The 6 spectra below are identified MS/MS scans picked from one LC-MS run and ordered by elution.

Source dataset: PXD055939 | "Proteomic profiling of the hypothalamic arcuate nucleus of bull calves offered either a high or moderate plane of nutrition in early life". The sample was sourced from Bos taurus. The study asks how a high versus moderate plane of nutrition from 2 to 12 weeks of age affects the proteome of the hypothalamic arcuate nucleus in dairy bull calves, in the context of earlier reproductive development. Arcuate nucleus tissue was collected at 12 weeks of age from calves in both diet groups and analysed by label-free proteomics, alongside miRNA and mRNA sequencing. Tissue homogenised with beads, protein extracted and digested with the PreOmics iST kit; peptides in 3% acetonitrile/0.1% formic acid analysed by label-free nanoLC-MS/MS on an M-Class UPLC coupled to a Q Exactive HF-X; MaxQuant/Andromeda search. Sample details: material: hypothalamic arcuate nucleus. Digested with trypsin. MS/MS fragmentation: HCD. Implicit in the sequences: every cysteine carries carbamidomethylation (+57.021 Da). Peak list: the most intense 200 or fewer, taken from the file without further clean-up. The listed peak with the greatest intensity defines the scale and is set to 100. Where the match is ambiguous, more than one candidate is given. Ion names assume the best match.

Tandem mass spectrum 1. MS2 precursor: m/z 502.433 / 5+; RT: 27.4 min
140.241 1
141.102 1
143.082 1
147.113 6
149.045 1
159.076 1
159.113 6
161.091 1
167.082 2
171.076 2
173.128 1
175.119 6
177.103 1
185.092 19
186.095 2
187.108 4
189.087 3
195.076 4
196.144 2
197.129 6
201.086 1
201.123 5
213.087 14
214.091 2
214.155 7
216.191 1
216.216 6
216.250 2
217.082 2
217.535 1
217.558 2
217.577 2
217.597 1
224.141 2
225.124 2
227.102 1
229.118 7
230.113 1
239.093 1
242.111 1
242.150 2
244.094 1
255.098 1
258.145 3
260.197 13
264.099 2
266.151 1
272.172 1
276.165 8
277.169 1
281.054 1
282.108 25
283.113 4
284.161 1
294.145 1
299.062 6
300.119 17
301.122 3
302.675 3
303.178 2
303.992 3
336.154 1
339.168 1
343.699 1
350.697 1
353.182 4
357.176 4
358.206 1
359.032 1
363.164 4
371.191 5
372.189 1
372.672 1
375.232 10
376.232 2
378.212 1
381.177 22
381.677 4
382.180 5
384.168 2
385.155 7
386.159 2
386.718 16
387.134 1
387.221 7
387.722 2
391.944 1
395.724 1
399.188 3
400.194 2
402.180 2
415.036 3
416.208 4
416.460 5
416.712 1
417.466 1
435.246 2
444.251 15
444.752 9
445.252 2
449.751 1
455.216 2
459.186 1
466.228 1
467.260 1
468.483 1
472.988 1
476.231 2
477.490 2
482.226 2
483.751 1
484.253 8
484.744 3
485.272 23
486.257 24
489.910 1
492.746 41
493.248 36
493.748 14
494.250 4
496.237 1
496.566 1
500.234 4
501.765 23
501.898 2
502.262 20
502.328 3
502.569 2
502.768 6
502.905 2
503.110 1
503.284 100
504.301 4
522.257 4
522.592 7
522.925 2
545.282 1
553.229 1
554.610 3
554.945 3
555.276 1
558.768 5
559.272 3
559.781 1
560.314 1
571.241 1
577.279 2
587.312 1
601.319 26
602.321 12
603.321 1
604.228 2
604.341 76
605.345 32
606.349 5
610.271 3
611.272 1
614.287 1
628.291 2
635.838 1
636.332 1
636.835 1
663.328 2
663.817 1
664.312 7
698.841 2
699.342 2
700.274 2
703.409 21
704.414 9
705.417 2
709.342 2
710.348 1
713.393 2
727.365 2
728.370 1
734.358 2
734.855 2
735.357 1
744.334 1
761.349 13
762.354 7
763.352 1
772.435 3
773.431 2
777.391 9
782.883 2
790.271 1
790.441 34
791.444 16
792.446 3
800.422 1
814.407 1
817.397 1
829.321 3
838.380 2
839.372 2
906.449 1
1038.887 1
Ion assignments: 147.113: y1 +K, 358.206: y4 +PGG, 350.697: y6++ +WR, 663.328: y12++, 698.841: y13++ +A, 466.228: y13+++, 734.358: y14++ +A, 489.910: y14+++, 782.883: y15++ +P, 522.257: y15+++, 554.610: y16+++ +P, 217.082: b2 +ES, 187.108: y2-NH3, 571.241: b5-H2O, 700.274: b6-H2O, 829.321: b7-H2O, 189.087: a2, 522.592: y15+++ iso1, 522.925: y15+++ iso2, 554.945: y16+++ iso1, 555.276: y16+++ iso2, 699.342: y13++ iso1, 734.855: y14++ iso1, 735.357: y14++ iso2
Top candidate: ESDKEEEPPAASSHGQEWRPGGK [fairly high, 90%]
Chemical formula: C105H158N32O40; Cleavages seen: 9 of 22; Protein's organism: Bos taurus
Looks chimeric with: VELSTGM(ox)PR (2+, m/z 503.25): 175.119: y1, 229.118: b2, 272.172: y2, 476.231: y4, 577.279: y5, 664.312: y6, 777.391: y7

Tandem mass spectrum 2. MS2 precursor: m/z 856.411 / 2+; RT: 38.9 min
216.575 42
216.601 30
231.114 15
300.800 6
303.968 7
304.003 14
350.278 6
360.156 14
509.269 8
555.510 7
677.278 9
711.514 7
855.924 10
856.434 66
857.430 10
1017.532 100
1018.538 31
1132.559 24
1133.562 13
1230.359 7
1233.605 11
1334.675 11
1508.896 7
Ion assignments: 1017.532: y10, 509.269: y10++, 1132.559: y11 +D, 1233.605: y12 +T, 231.114: b2-H2O, 360.156: b3-H2O, 677.278: b6-H2O, 1018.538: y10 iso1, 1133.562: y11 iso1
Top candidate: FTETTDPSTASSLQAR [fairly high, 90%]
Chemical formula: C71H114N20O29; Cleavages seen: 3 of 15; Protein's organism: Bos taurus

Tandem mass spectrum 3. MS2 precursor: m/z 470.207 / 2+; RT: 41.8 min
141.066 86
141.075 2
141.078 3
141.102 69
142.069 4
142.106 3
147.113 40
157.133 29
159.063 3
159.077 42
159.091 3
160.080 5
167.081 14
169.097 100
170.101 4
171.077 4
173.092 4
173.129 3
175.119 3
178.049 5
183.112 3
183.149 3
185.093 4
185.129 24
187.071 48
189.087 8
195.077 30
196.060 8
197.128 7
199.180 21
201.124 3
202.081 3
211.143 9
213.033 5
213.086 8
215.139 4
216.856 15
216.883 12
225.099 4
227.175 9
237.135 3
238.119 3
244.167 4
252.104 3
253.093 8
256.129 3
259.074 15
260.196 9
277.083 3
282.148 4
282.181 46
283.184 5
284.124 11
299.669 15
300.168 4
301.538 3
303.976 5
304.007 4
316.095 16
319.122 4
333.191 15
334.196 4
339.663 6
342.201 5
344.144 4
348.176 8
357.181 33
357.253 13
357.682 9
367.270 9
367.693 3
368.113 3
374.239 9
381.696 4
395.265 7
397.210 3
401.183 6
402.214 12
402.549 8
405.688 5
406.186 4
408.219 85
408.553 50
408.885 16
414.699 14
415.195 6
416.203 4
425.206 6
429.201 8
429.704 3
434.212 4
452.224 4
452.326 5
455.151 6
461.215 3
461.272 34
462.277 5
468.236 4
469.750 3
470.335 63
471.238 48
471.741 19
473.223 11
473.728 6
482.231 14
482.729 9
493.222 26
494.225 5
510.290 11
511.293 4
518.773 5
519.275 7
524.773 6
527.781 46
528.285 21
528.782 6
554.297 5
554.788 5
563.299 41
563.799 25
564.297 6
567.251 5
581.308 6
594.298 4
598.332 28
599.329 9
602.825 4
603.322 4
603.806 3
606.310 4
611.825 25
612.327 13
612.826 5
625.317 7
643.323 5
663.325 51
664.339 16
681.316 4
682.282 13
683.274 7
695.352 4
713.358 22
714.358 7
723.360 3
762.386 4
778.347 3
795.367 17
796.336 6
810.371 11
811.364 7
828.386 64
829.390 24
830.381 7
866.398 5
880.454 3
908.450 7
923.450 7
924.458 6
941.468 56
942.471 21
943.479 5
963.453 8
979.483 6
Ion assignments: 147.113: y1 +K, 333.191: y2 +W, 493.222: y3 +C, 606.310: y4 +L, 663.325: y5 +G, 810.371: y6 +M(ox), 405.688: y6++, 277.083: b2 +EM(ox), 213.086: b2-CH4SO, 259.074: b2-H2O, 316.095: b3-H2O, 159.091: immonium W, 334.196: y2 iso1, 406.186: y6++ iso1, 494.225: y3 iso1
Top candidate: EM(ox)GLCWK [fairly high, 90%]
Chemical formula: C40H62N10O12S2; Cleavages seen: 6 of 6; Protein's organism: Bos taurus

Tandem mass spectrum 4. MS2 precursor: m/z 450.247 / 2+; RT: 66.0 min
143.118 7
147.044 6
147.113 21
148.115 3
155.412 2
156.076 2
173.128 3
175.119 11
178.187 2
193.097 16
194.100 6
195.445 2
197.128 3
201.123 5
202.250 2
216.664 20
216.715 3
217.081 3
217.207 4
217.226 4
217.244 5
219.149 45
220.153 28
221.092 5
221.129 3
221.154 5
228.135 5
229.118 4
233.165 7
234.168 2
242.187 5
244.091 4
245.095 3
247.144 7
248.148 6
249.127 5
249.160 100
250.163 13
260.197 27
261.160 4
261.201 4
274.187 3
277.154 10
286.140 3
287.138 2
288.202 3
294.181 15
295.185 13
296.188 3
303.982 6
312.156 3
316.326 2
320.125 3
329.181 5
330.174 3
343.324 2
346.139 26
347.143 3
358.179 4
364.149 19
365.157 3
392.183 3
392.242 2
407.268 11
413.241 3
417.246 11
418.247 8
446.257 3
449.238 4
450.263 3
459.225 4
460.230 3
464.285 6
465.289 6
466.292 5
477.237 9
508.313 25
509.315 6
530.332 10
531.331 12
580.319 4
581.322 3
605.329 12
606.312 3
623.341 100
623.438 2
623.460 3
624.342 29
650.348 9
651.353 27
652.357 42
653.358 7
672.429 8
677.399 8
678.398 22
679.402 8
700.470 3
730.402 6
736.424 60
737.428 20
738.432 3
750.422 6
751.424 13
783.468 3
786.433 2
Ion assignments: 147.113: y1 +K, 260.197: y2 +L, 407.268: y3 +F, 508.313: y4 +T, 623.341: y5 +D, 736.424: y6 +L, 277.154: b2 +YL, 392.183: b3 +D, 242.187: y2-H2O, 605.329: y5-H2O, 606.312: y5-NH3, 249.160: a2, 201.123: int(LD-CO), 217.081: int(DT), 229.118: int(LD), 233.165: int(FL-CO), 261.160: int(FL), 346.139: int(DTF-H2O), 364.149: int(DTF), 477.237: int(LDTF), 148.115: y1 iso1, 234.168: int(FL-CO) iso1, 250.163: a2 iso1, 261.201: y2 iso1, 347.143: int(DTF-H2O) iso1, 509.315: y4 iso1, 624.342: y5 iso1, 737.428: y6 iso1, 738.432: y6 iso2
Top candidate: YLDTFLK [high, 99%]
Chemical formula: C44H66N8O12; Cleavages seen: 6 of 6; Protein's organism: Bos taurus

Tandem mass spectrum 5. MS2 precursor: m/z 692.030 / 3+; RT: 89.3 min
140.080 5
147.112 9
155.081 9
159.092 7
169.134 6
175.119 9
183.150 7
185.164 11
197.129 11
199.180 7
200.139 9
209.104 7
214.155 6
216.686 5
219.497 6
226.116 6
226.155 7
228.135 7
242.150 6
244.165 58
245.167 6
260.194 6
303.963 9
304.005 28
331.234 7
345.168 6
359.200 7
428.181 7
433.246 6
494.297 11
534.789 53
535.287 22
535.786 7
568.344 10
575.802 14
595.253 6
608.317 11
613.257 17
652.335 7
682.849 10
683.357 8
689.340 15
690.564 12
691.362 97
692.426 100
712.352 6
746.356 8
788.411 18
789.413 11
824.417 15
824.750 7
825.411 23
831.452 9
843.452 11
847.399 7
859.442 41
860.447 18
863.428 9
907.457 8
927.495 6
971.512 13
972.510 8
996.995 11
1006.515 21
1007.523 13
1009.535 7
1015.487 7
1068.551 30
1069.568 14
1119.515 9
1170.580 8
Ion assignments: 147.112: y1 +K, 244.165: y2 +P, 843.452: y8, 971.512: y10 +GA, 1068.551: y11 +P, 534.789: y11++, 608.317: y12++ +F, 689.340: b5, 345.168: b5++, 788.411: b6 +V, 859.442: b7 +A, 1006.515: b8 +F, 226.155: y2-H2O, 907.457: b17-NH3++, 831.452: a7, 155.081: int(PG), 169.134: int(VP-CO), 197.129: int(VP), 200.139: int(QV-CO), 214.155: int(LQ-CO), 226.116: int(PGA), 228.135: int(QV), 242.150: int(LQ), 245.167: y2 iso1, 535.287: y11++ iso1, 535.786: y11++ iso2, 789.413: b6 iso1, 860.447: b7 iso1, 972.510: y10 iso1, 1007.523: b8 iso1
Top candidate: FHYLQVAFPGASNADLVPK [fairly high, 90%]
Chemical formula: C98H144N24O26; Cleavages seen: 8 of 18; Protein's organism: Bos taurus

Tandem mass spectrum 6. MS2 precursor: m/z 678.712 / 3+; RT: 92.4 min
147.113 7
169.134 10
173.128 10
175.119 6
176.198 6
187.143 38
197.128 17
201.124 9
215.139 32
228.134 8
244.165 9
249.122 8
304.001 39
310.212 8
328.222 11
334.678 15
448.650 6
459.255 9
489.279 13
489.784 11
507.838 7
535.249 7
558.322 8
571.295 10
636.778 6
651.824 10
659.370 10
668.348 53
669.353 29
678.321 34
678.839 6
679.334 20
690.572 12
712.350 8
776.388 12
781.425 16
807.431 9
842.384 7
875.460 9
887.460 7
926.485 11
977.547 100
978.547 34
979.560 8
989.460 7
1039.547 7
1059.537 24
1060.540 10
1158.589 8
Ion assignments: 175.119: y1 +R, 571.295: y5, 668.348: y6 +P, 334.678: y6++, 781.425: y7 +L, 977.547: y9 +PV, 489.279: y9++, 215.139: b2 +TL, 328.222: b3 +L, 197.128: b2-H2O, 310.212: b3-H2O, 926.485: b9-H2O, 187.143: a2, 173.128: int(TV-CO), 201.124: int(TV), 489.784: y9++ iso1, 669.353: y6 iso1, 978.547: y9 iso1
Top candidate: TLLATVDETIPVLPASTHR [fairly high, 90%]
Chemical formula: C90H152N24O29; Cleavages seen: 7 of 18; Protein's organism: Bos taurus